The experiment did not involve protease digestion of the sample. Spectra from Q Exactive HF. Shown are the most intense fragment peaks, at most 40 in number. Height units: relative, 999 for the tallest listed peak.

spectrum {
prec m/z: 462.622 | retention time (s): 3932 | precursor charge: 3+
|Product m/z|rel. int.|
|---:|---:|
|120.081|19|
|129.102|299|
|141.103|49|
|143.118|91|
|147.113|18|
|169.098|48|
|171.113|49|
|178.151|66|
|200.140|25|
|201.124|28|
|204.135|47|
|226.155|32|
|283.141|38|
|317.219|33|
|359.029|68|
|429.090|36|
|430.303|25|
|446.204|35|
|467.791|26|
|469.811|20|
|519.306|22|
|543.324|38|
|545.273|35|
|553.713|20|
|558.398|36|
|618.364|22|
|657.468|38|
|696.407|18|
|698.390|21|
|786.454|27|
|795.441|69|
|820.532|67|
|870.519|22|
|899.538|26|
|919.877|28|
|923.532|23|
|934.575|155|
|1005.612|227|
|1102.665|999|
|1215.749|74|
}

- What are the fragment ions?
  1102.665 -> y10; 129.102 -> y1-H2O; 1005.612 -> y9; 934.575 -> y8; 143.118 -> a2; 1215.749 -> y11; 820.532 -> y7; 171.113 -> b2; 141.103 -> int PA-CO; 169.098 -> int PA; 204.135 -> y2; 657.468 -> y6; 283.141 -> int PAN; 543.324 -> y10-NH3^2; 558.398 -> y5; 446.204 -> int PANY; 545.273 -> int PANYV; 317.219 -> y3; 467.791 -> y8^2; 430.303 -> y4; 147.113 -> y1

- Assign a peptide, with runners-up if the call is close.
  GLIPANYVKILGK (prob. 0.99)

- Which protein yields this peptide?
  Peroxisomal membrane protein PEX13 (PEX13, Q92968), residues 324 to 336.

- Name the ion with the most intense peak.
  m/z 1102.665 represents y10, namely the last 10 residues (PANYVKILGK), charge 1+.

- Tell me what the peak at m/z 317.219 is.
  Ion: y3. m/z: 317.219. Corresponds to the last 3 residues (LGK), charge 1+.

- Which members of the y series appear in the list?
  y1, y2, y3, y4, y5, y6, y7, y8, y9, y10 and y11.